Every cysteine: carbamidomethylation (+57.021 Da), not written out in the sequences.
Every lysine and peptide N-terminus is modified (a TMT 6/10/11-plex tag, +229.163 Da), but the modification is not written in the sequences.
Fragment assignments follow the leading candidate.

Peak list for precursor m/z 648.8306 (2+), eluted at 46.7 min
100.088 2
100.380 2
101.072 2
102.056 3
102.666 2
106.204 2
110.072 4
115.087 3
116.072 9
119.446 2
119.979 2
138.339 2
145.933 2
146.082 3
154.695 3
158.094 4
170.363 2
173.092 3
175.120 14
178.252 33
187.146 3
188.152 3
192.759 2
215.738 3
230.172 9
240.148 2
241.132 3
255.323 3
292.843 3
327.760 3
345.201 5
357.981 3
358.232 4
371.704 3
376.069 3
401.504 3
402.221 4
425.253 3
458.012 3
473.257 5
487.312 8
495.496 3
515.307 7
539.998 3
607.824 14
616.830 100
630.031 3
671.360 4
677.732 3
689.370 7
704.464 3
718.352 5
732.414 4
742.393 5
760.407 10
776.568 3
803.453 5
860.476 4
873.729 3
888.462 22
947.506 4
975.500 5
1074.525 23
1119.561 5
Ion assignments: 175.120: y1 +R, 345.201: b1 +D, 402.221: b2 +G, 515.307: b3 +I, 689.370: b5 +SS, 760.407: b6 +A, 888.462: b7 +Q, 975.500: b8 +S, 158.094: y1-NH3, 718.352: y7-CH4SO, 671.360: b5-H2O, 742.393: b6-H2O, 487.312: a3, 732.414: a6, 860.476: a7, 947.506: a8, 616.830: precursor-CH4SO++, 101.072: imm. Q, 230.172: tag ion
Peptide candidates:
* DGISSAQSM(ox)R (confidence 0.99)
Mods: oxidation on M9
Monoisotopic mass: 1295.6343 Da
Intensity explained: 53%
Species: Desulfitobacterium hafniense
Neutral mass: 1295.647 Da
Peptide ends: one end was not made by the enzyme
Order not shown by the fragments: none

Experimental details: The sample material stems from Desulfitobacterium hafniense DCB-2. Recorded for this sample: strain: DCB-2; material: cells; extract: OFF-Gel peptide fraction; fraction: 05. The peptides result from digestion with trypsin. Instrument used: Orbitrap Fusion Lumos. Fragmentation used: HCD.